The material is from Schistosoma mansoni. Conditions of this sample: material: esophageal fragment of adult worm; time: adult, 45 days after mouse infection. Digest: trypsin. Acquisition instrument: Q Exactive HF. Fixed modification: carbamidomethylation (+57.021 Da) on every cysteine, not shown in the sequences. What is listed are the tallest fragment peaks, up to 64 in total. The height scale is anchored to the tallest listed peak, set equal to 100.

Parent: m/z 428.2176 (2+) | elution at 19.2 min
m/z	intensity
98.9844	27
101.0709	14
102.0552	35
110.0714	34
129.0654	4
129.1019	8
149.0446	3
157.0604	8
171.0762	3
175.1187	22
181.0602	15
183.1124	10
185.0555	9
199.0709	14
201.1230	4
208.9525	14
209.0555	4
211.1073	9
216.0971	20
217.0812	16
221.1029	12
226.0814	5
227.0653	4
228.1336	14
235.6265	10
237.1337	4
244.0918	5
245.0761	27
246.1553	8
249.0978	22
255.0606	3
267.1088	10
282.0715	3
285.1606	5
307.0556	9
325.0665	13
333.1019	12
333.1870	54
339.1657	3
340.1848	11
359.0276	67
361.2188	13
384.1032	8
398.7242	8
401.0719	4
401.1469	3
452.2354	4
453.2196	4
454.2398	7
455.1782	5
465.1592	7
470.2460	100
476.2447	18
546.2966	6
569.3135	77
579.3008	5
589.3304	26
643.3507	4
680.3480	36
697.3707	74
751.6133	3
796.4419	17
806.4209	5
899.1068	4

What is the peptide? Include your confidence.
{"EHIDVSR": "95%"}

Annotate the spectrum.
- y1, 175.1187
- y3, 361.2188
- y4, 476.2447
- y5, 589.3304
- b2, 267.1088
- b2-H2O, 249.0978
- a1, 102.0552
- immonium H, 110.0714
Another precursor seems to contribute: NEDEVQVHSAR/3 at m/z 428.54, with b2 244.0918, y2 246.1553, y3 333.1870, y4 470.2460, y5 569.3135, y6 697.3707, y7 796.4419